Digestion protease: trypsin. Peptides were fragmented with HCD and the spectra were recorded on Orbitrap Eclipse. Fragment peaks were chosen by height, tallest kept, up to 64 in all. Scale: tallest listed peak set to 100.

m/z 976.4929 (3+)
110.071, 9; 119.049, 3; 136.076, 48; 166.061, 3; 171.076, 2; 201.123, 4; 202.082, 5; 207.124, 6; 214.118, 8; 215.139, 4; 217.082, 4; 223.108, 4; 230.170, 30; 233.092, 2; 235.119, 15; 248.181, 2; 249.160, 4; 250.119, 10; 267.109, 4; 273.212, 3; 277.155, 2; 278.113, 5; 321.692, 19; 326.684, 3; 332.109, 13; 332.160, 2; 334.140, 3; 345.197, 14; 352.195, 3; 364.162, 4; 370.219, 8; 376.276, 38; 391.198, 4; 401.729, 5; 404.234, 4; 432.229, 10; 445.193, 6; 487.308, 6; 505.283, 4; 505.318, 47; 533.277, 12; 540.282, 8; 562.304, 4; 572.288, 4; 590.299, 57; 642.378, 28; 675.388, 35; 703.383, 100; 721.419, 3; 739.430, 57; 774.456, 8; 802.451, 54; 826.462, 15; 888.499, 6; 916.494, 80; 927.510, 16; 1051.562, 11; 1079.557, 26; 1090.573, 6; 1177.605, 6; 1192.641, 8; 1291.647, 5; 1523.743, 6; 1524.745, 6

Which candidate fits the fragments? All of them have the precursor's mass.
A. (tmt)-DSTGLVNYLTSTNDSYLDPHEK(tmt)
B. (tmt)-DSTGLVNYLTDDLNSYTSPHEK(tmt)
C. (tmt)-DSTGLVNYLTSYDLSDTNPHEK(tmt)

The answer is B. b and y ions that find a matching peak: 15 for A, 21 for B and 15 for C.

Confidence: firm
Annotated peaks: 110.071 = imm. H; 136.076 = imm. Y; 202.082 = NS internal; 207.124 = PH-CO internal; 214.118 = VN internal; 215.139 = LT internal; 217.082 = TD internal; 230.170 = intact tag; 235.119 = PH internal; 249.160 = YL-CO internal; 250.119 = NY-CO internal; 267.109 = HE internal; 277.155 = YL internal; 278.113 = NY internal; 321.692 = y3++; 332.109 = TDD internal; 345.197 = b1+; 364.162 = PHE internal; 370.219 = y4++; 376.276 = y1+; 391.198 = NYL internal; 404.234 = a2+; 432.229 = b2+; 445.193 = LTDD internal; 487.308 = y2-H2O+; 505.283 = a3+; 505.318 = y2+; 533.277 = b3+; 562.304 = a4+; 572.288 = b4-H2O+; 590.299 = b4+; 642.378 = y3+; 675.388 = a5+; 703.383 = b5+; 721.419 = y4-H2O+; 739.430 = y4+; 774.456 = a6+; 802.451 = b6+; 826.462 = y5+; 888.499 = a7+; 916.494 = b7+; 927.510 = y6+; 1051.562 = a8+; 1079.557 = b8+; 1090.573 = y7+; 1177.605 = y8+; 1192.641 = b9+; 1291.647 = y9+; 1523.743 = b12+; 1524.745 = b12+ iso1